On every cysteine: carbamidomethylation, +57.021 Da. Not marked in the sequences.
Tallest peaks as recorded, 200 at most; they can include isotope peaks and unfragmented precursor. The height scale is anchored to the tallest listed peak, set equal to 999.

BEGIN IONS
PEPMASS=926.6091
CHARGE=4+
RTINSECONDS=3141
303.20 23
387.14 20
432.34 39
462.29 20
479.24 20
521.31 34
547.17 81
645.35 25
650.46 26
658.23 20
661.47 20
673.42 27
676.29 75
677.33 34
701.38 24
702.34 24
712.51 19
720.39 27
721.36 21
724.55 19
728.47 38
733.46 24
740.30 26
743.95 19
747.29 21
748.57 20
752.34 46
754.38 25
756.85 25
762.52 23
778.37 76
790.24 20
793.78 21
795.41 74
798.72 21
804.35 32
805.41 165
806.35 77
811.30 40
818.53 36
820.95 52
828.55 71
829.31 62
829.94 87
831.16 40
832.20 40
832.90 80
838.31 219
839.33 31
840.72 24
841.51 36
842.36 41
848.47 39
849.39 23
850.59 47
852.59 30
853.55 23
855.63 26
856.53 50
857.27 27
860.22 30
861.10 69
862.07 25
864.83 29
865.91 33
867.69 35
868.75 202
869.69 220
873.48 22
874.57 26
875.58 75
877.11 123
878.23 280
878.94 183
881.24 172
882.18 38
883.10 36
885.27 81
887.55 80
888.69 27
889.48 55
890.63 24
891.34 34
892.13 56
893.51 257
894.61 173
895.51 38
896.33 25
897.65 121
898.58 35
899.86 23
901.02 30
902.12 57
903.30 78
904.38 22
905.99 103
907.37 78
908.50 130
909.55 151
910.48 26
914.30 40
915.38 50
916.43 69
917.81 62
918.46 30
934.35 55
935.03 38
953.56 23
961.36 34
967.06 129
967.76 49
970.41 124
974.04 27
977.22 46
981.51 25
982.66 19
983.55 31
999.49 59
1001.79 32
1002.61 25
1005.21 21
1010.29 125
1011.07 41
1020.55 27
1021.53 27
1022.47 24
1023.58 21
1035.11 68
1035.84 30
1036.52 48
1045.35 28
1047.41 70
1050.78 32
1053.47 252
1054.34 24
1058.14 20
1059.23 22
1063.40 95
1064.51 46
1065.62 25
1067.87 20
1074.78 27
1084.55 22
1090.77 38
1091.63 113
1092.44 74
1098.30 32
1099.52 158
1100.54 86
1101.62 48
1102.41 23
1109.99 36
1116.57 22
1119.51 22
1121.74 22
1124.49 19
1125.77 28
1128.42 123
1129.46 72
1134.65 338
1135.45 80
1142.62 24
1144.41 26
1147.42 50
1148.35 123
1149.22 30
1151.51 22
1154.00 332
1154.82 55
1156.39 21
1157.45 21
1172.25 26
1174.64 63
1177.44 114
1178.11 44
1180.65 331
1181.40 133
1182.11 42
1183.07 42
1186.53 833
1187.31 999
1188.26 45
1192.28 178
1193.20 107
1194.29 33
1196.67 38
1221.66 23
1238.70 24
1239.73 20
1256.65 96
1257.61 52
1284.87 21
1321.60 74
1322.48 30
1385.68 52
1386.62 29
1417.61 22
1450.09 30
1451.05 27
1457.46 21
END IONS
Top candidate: S(+79.97)PEAKEEEEEGEKEEEEEGQEEEEEEDEGVK
Match confidence: 99%
Lower-ranked matches: nothing close
Modifications: phosphorylation on S1; Chemical formula: C144H220N35O77P; Precursor mass error: -1.1 ppm; Cleavages seen: 11 of 30; Source protein: Neurofilament medium polypeptide (Nefm, P08553); Precursor neutral mass: 3702.407 Da; Stretches of unproven order: S1-E15, G19-E21, G29-V30
Fragment ions: 303.20 (y(3)), 432.34 (y(4)), 547.17 (y(5)), 676.29 (y(6)), 805.41 (y(7)), 1063.40 (y(9)), 905.99 (b(15)++), 970.41 (b(16)++), 1099.52 (b(18)++), 1256.65 (b(21)++), 838.31 (b(21)+++), 881.24 (b(22)+++), 967.06 (b(24)+++), 1010.29 (b(25)+++), 1134.65 (b(28)+++), 1186.53 (b(30)+++), 1180.65 (b(30)-H2O+++), 1192.28 (b(20)++ or y(10)), 677.33 (y(6) iso1), 806.35 (y(7) iso1), 1064.51 (y(9) iso1)

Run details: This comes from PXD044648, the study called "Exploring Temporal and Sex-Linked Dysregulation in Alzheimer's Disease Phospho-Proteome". Organism: Mus musculus. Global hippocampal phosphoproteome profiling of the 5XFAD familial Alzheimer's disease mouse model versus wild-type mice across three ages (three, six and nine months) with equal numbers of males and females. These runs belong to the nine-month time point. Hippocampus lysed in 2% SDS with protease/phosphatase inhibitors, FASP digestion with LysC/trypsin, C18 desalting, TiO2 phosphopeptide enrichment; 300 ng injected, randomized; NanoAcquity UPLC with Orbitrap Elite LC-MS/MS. Conditions of this sample: material: hippocampus; time: 9 months of age; extract: TiO2-enriched phosphopeptides. Digestion: trypsin. Note that the data were acquired on LTQ Orbitrap Elite with CID fragmentation. MS2 resolution: low (0.5 m/z tolerance).